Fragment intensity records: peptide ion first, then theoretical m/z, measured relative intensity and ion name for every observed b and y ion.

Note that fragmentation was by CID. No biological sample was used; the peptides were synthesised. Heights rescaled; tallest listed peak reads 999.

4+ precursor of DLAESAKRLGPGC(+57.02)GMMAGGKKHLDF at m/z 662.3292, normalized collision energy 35
220.455=2 [y5^3]  229.118=387 [b2]
263.154=48 [y6^3]  266.132=15 [y4^2]
281.113=132 [y2]  282.161=54 [y7^3]
291.159=1 [b8^3]  300.155=174 [b3]
301.168=42 [y8^3]  330.179=23 [y5^2]
347.861=11 [b10^3]  358.185=17 [b7^2]
368.527=53 [y10^3]  380.212=10 [b11^3]
394.197=69 [y3]  394.227=69 [y6^2]
399.219=23 [b12^3]  412.207=42 [y11^3]
429.198=116 [b4]  431.214=13 [y12^3]
436.235=70 [b8^2]  451.248=214 [y8^2]
452.563=53 [b13^3]  471.570=49 [b14^3]
484.558=22 [y13^3]  486.767=204 [y9^2]
492.777=37 [b9^2]  503.565=26 [y14^3]
515.250=101 [b15^3]  516.230=86 [b5]
521.288=69 [b10^2]  531.256=367 [y4]
535.916=192 [y15^3]  552.287=127 [y10^2]
582.609=46 [b17^3]  587.267=29 [b6]
592.618=809 [y17^3]  598.325=70 [b12^2]
617.807=169 [y11^2]  620.624=37 [b19^3]
644.652=386 [y18^3]  663.322=25 [b20^3]
678.340=53 [b13^2]  687.350=456 [y19^3]
706.020=389 [b21^3]  706.851=674 [b14^2]
715.362=149 [b7]  726.333=76 [y13^2]
754.844=145 [y14^2]  772.371=832 [b15^2]
787.446=118 [y6]  789.401=999 [b23^3]
803.370=317 [y15^2]  827.743=405 [b24^3]
831.881=140 [y16^2]  837.892=537 [b16^2]
844.427=246 [y24^3]  844.468=246 [y7]
871.463=104 [b8]  873.410=150 [b17^2]
888.423=212 [y17^2]  901.489=528 [y8]
930.432=93 [b19^2]  966.474=59 [y18^2]
972.526=306 [y9]  984.547=58 [b9]
994.479=143 [b20^2]  1030.521=42 [y19^2]
1041.569=59 [b10]  1058.527=66 [b21^2]
1066.040=13 [y20^2]  1103.567=100 [y10]
1109.556=25 [y21^2]  1138.621=5 [b11]
1183.598=3 [b23^2]  1195.643=8 [b12]
1209.596=2 [y23^2]  1234.607=9 [y11]
1291.629=13 [y12]  1355.674=1 [b13]
1451.659=2 [y13]

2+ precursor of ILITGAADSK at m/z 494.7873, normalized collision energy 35
147.113=3 [y1]  227.175=375 [b2]
234.145=47 [y2]  246.127=1 [y5^2]
325.161=1 [y7^2]  340.259=102 [b3]
349.172=24 [y3]  381.703=71 [y8^2]
420.209=27 [y4]  438.245=12 [y9^2]
441.307=101 [b4]  491.246=1 [y5]
498.329=1 [b5]  548.267=226 [y6]
569.366=17 [b6]  640.403=16 [b7]
649.315=419 [y7]  755.430=56 [b8]
762.399=999 [y8]  842.462=8 [b9]
875.483=49 [y9]

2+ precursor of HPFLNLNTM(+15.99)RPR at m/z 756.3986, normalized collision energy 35
235.119=269 [b2]  272.172=162 [y2]
382.187=32 [b3]  395.703=22 [y6^2]
428.273=49 [y3]  469.248=42 [b8^2]
495.271=50 [b4]  509.267=5 [y8^2]
565.809=52 [y9^2]  575.308=70 [y4]
609.314=127 [b5]  620.816=17 [b10^2]
639.343=862 [y10^2]  669.343=515 [b11^2]
676.356=90 [y5]  687.869=999 [y11^2]
722.398=160 [b6]  790.399=35 [y6]
836.441=73 [b7]  903.483=65 [y7]
937.489=33 [b8]  1017.526=61 [y8]
1084.524=10 [b9]  1130.610=147 [y9]
1240.625=176 [b10]  1277.678=211 [y10]
1337.678=17 [b11]  1374.731=29 [y11]

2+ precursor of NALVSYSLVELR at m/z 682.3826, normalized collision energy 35
288.203=70 [y2]  299.171=365 [b3]
398.240=304 [b4]  417.246=195 [y3]
440.250=19 [y7^2]  485.272=97 [b5]
516.314=200 [y4]  533.301=17 [y9^2]
589.843=81 [y10^2]  625.361=38 [y11^2]
629.398=111 [y5]  648.335=91 [b6]
716.430=221 [y6]  735.367=44 [b7]
848.451=72 [b8]  879.493=222 [y7]
947.520=135 [b9]  966.525=999 [y8]
1065.594=599 [y9]  1076.562=84 [b10]
1178.678=106 [y10]  1189.646=82 [b11]
1249.715=4 [y11]

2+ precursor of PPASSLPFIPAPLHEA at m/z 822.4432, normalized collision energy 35
266.150=26 [b3]  353.182=69 [b4]
356.156=157 [y3]  424.237=1 [y8^2]
440.214=27 [b5]  469.241=14 [y4]
546.298=1 [y10^2]  553.298=161 [b6]
566.293=380 [y5]  637.330=32 [y6]
646.356=44 [y12^2]  650.351=17 [b7]
689.872=9 [y13^2]  713.398=515 [b14^2]
725.390=9 [y14^2]  734.383=738 [y7]
773.917=46 [y15^2]  777.919=999 [b15^2]
797.419=84 [b8]  847.467=73 [y8]
910.503=704 [b9]  994.536=19 [y9]
1007.556=15 [b10]  1078.593=404 [b11]
1091.588=479 [y10]  1175.646=15 [b12]
1204.672=28 [y11]  1288.730=317 [b13]
1291.704=23 [y12]  1378.737=18 [y13]
1425.789=5 [b14]  1449.774=15 [y14]
1546.826=8 [y15]

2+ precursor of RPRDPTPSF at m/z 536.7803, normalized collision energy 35
166.086=20 [y1]  253.118=105 [y2]
254.161=216 [b2]  263.148=83 [b4^2]
311.675=4 [b5^2]  350.171=999 [y3]
362.198=82 [b6^2]  410.203=91 [y7^2]
410.262=91 [b3]  451.219=64 [y4]
454.241=201 [b8^2]  458.730=11 [y8^2]
525.289=746 [b4]  548.271=386 [y5]
622.342=2 [b5]  663.298=41 [y6]
723.390=9 [b6]  819.400=91 [y7]
820.442=33 [b7]  907.474=3 [b8]
916.452=130 [y8]

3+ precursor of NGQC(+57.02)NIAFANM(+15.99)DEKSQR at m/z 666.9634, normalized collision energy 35
195.608=1 [y3^2]  259.656=5 [y4^2]
300.130=48 [b3]  303.178=1 [y2]
324.177=5 [y5^2]  381.691=3 [y6^2]
390.210=13 [y3]  455.208=7 [y7^2]
460.161=19 [b4]  512.230=55 [y8^2]
518.305=9 [y4]  547.748=141 [y9^2]
574.204=8 [b5]  621.283=256 [y10^2]
647.347=9 [y5]  656.801=567 [y11^2]
687.288=18 [b6]  713.343=152 [y12^2]
758.325=8 [b7]  762.374=20 [y6]
770.365=341 [y13^2]  805.340=2 [b14^2]
850.380=999 [y14^2]  909.409=1 [y7]
914.409=130 [y15^2]  942.920=25 [y16^2]
976.431=3 [b9]  1023.452=3 [y8]
1090.474=1 [b10]  1094.490=3 [y9]
1241.558=1 [y10]  1312.595=1 [y11]
1481.578=1 [b13]

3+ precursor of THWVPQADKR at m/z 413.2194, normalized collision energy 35
120.061=2 [b2^2]  152.111=52 [y2^2]
175.119=56 [y1]  209.624=10 [y3^2]
213.100=12 [b3^2]  239.114=519 [b2]
245.143=27 [y4^2]  262.634=2 [b4^2]
303.214=301 [y2]  309.172=11 [y5^2]
311.161=21 [b5^2]  357.698=753 [y6^2]
375.190=27 [b6^2]  407.233=71 [y7^2]
418.241=33 [y3]  425.193=98 [b3]
468.222=12 [b8^2]  489.278=188 [y4]
500.272=999 [y8^2]  524.262=201 [b4]
532.270=12 [b9^2]  568.802=63 [y9^2]
617.337=50 [y5]  621.314=23 [b5]
714.389=359 [y6]  749.373=14 [b6]
813.458=3 [y7]  820.410=2 [b7]
935.437=42 [b8]  999.537=1 [y8]
1063.532=1 [b9]

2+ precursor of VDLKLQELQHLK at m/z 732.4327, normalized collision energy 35
215.103=3 [b2]  260.197=19 [y2]
328.187=12 [b3]  349.216=3 [b6^2]
397.256=63 [y3]  448.253=4 [y7^2]
456.282=28 [b4]  470.279=13 [b8^2]
504.795=19 [y8^2]  525.314=57 [y4]
534.308=7 [b9^2]  568.843=79 [y9^2]
569.366=140 [b5]  602.838=66 [b10^2]
625.385=999 [y10^2]  638.398=107 [y5]
659.380=158 [b11^2]  682.898=59 [y11^2]
697.424=71 [b6]  767.441=111 [y6]
826.467=49 [b7]  895.500=195 [y7]
939.551=58 [b8]  1008.584=353 [y8]
1067.609=61 [b9]  1136.679=23 [y9]
1204.668=49 [b10]  1249.763=6 [y10]
1317.753=40 [b11]  1364.790=1 [y11]

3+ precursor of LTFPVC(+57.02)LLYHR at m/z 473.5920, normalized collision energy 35
175.119=24 [y1]  215.139=173 [b2]
238.124=2 [y3^2]  294.666=8 [y4^2]
312.178=14 [y2]  351.208=12 [y5^2]
362.207=14 [b3]  431.224=33 [y6^2]
459.260=48 [b4]  475.241=9 [y3]
480.758=10 [y7^2]  529.284=338 [y8^2]
558.329=23 [b5]  588.325=32 [y4]
602.818=999 [y9^2]  653.342=194 [y10^2]
701.409=10 [y5]  718.359=13 [b6]
831.443=11 [b7]  861.440=6 [y6]
944.527=3 [b8]  960.508=1 [y7]
1204.630=1 [y9]

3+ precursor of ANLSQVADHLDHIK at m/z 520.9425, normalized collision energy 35
147.113=1 [y1]  186.087=106 [b2]
199.132=2 [y3^2]  260.197=4 [y2]
299.171=63 [b3]  313.187=1 [y5^2]
381.716=24 [y6^2]  386.203=12 [b4]
397.256=10 [y3]  439.230=26 [y7^2]
468.730=3 [b9^2]  474.749=79 [y8^2]
512.283=37 [y4]  514.262=12 [b5]
524.283=23 [y9^2]  525.272=1 [b10^2]
582.786=4 [b11^2]  588.312=477 [y10^2]
613.330=10 [b6]  625.367=5 [y5]
631.828=946 [y11^2]  651.315=12 [b12^2]
684.367=4 [b7]  688.370=999 [y12^2]
745.392=85 [y13^2]  762.426=7 [y6]
799.394=3 [b8]  877.453=3 [y7]
936.453=1 [b9]  948.490=2 [y8]
1047.558=1 [y9]  1164.564=1 [b11]

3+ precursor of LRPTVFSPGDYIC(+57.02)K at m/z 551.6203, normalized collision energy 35
184.126=1 [b3^2]  270.192=30 [b2]
284.184=5 [b5^2]  292.149=2 [y4^2]
307.143=27 [y2]  349.663=6 [y5^2]
357.719=91 [b6^2]  367.245=2 [b3]
401.235=824 [b7^2]  420.228=33 [y3]
426.700=999 [y7^2]  449.761=72 [b8^2]
468.293=14 [b4]  470.216=424 [y8^2]
478.272=29 [b9^2]  535.785=100 [b10^2]
543.750=96 [y9^2]  567.361=190 [b5]
583.291=39 [y4]  617.317=49 [b11^2]
673.859=53 [b12^2]  692.334=31 [y12^2]
698.318=38 [y5]  714.430=223 [b6]
753.874=99 [b13^2]  755.339=167 [y6]
770.385=6 [y13^2]  801.462=493 [b7]
852.392=409 [y7]  898.515=2 [b8]
939.424=62 [y8]  955.536=7 [b9]
1070.563=3 [b10]  1086.492=3 [y9]
1185.561=1 [y10]  1233.626=1 [b11]

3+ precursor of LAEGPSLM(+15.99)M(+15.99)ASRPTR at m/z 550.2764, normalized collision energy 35
175.119=4 [y1]  185.128=90 [b2]
187.113=10 [y3^2]  265.164=4 [y4^2]
276.167=2 [y2]  308.680=3 [y5^2]
314.171=42 [b3]  344.198=7 [y6^2]
371.193=45 [b4]  373.219=7 [y3]
417.716=12 [y7^2]  468.245=7 [b5]
491.234=114 [y8^2]  529.320=48 [y4]
547.776=2 [y9^2]  555.277=3 [b6]
591.292=21 [y10^2]  616.353=3 [y5]
638.805=4 [b12^2]  639.818=372 [y11^2]
668.329=554 [y12^2]  668.361=554 [b7]
687.331=4 [b13^2]  687.390=4 [y6]
732.850=999 [y13^2]  737.855=4 [b14^2]
768.369=181 [y14^2]  815.397=4 [b8]
834.425=1 [y7]  962.432=1 [b9]
1033.469=1 [b10]  1094.545=1 [y9]
1120.501=1 [b11]